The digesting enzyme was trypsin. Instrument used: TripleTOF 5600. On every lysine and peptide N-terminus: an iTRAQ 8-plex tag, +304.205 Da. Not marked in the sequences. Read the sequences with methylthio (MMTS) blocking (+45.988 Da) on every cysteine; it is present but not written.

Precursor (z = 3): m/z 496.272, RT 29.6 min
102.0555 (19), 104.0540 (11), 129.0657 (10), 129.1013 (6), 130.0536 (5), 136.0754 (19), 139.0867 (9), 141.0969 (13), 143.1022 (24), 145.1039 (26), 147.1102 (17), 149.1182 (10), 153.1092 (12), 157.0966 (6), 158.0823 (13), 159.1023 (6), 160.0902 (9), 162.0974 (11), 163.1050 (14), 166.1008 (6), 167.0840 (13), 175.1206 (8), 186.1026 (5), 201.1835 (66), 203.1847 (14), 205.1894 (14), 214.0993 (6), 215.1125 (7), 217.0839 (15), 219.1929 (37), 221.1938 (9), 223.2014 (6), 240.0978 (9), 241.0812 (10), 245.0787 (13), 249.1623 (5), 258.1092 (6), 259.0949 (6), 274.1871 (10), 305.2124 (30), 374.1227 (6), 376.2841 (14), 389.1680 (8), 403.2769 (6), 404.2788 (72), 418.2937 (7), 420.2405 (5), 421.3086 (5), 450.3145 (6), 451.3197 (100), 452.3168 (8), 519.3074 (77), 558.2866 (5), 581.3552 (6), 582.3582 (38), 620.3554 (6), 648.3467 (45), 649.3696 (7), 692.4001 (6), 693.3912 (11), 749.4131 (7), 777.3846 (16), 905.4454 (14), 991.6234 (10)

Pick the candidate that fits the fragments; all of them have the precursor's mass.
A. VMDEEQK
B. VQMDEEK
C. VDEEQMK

Best fit: C

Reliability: firm, 99%
Matched peaks: 451.3197 (y1); 519.3074 (b2); 404.2788 (b1); 648.3467 (b3); 582.3582 (y2); 305.2124 (tag ion); 102.0555 (E immonium); 777.3846 (b4); 905.4454 (b5); 376.2841 (a1); 104.0540 (M immonium); 693.3912 (y3-NH3); 620.3554 (a3); 692.4001 (y3-H2O); 420.2405 (y4²⁺)